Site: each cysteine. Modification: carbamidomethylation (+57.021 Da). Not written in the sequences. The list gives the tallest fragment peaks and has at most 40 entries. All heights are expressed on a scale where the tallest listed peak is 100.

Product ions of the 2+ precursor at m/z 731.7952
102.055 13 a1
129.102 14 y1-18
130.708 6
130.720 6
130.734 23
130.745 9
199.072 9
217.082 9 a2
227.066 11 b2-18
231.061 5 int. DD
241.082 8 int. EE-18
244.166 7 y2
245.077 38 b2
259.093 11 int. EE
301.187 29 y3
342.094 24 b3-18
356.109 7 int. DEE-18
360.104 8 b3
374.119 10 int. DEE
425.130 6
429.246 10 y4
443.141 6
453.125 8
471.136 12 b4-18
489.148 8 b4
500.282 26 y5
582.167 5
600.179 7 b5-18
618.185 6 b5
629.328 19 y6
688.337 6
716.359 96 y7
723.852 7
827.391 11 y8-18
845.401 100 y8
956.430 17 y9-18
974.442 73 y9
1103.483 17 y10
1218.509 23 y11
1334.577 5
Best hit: EDDEEESEAQGPK
Estimated confidence: 99%
Modifications: none
Calculated mass: 1461.5743 Da
Precursor error: +1.0 ppm
Share of listed intensity explained: 87%
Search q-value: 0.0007
Protein: Tubulin beta-3 chain (TUBB3, Q13509)
Position in protein: 438-450
Organism: Homo sapiens
Neutral mass: 1461.576 Da
Stretches of unproven order: E1-D2, P12-K13

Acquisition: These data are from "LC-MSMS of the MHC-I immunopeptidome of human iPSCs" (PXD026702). The origin of the sample is Homo sapiens. Conditions of this sample: strain: Fibro-iPSC; material: cells; treatment: untreated; extract: MHC class I immunoprecipitation (W6/32). Undigested sample; no protease applied. MS instrument: Q Exactive HF.